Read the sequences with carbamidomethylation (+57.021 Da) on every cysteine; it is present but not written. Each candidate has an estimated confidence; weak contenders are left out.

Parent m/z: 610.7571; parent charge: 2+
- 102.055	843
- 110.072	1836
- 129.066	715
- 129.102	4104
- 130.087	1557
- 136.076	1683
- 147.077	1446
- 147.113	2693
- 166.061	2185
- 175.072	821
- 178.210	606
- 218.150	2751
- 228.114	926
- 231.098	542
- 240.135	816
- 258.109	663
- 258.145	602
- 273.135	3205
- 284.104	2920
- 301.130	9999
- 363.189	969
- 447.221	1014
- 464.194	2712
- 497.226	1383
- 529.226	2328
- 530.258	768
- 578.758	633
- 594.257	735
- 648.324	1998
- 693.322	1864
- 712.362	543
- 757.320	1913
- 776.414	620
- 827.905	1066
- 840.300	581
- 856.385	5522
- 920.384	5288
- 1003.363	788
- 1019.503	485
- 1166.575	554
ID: YHYYM(ox)NDAK (0.99)
Modified residues: oxidation on M5
Mass error: +2.3 ppm
Residues whose order the peaks leave open: N6-D7
What each peak is:
| m/z | ion |
|---|---|
| 147.113 | y_1+ +K |
| 218.150 | y_2+ +A |
| 447.221 | y_4+ +ND |
| 594.257 | y_5+ +M(ox) |
| 757.320 | y_6+ +Y |
| 920.384 | y_7+ +Y |
| 529.226 | y_8++ +H |
| 301.130 | b_2+ +YH |
| 464.194 | b_3+ +Y |
| 1003.363 | b_7+ |
| 129.102 | y_1-H2O+ |
| 130.087 | y_1-NH3+ |
| 530.258 | y_5-CH4SO+ |
| 693.322 | y_6-CH4SO+ |
| 856.385 | y_7-CH4SO+ |
| 497.226 | y_8-CH4SO++ |
| 273.135 | a_2+ |
| 578.758 | p-CH4SO++ |
| 110.072 | Imm-H |
| 136.076 | Imm-Y |

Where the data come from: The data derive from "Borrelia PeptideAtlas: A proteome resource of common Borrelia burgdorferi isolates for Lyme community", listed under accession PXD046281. Origin (species): Borreliella burgdorferi. Sample details: run type: fraction series; strain: B31-5A4; extract: total proteome, high pH reversed-phase fractionation; fraction: fraction 10.